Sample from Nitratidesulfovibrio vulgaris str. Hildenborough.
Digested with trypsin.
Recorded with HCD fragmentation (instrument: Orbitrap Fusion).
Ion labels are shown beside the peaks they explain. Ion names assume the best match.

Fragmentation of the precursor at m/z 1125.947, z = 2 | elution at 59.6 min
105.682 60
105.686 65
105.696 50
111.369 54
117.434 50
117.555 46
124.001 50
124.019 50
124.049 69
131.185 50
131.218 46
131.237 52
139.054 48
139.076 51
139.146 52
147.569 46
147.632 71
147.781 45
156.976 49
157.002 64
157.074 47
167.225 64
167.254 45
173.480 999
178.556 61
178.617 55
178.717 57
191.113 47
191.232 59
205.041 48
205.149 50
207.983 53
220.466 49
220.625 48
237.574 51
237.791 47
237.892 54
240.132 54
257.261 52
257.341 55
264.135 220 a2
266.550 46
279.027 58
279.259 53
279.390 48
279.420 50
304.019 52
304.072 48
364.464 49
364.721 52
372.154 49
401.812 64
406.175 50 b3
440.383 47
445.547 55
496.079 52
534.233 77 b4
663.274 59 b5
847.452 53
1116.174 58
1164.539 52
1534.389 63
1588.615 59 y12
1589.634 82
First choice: (+57.02)-AYNQEPEAC(+57.02)WEC(+57.02)YSC(+57.02)VK - 0.40; else something else - 0.60